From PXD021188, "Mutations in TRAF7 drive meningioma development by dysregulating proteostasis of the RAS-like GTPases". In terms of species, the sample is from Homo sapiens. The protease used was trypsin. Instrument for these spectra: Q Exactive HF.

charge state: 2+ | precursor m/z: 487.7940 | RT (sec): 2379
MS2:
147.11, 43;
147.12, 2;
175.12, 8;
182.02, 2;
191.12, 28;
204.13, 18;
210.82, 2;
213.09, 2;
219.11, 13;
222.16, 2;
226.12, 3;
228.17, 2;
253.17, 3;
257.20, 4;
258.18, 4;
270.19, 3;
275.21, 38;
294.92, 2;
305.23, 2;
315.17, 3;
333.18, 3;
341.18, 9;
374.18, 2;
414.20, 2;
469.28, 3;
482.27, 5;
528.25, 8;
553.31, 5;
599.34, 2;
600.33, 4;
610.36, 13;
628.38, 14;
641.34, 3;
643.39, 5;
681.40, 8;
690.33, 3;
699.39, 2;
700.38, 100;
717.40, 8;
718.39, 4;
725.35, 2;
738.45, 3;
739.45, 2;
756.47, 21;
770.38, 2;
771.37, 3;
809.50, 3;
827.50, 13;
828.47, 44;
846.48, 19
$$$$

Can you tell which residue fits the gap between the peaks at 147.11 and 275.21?
The spacing comes out at 128.10. That corresponds to lysine (K), residue mass 128.09.

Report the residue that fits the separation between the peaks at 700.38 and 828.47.
A gap of 128.09 fits lysine (K), residue mass 128.09.

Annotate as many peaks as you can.
| m/z | ion |
|---|---|
| 147.11 | y_1 |
| 275.21 | y_2 |
| 643.39 | y_5 |
| 756.47 | y_6 |
| 827.50 | y_7 |
| 219.11 | b_2 |
| 700.38 | b_6 |
| 828.47 | b_7 |
| 257.20 | y_2-H2O |
| 258.18 | y_2-NH3 |
| 469.28 | y_4-H2O |
| 738.45 | y_6-H2O |
| 739.45 | y_6-NH3 |
| 809.50 | y_7-H2O |
| 191.12 | a_2 |
| 213.09 | internal PD |
| 270.19 | internal IR |
| 341.18 | internal PDK |
| 482.27 | internal IRPD |

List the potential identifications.
* FAIRPDKK [99%]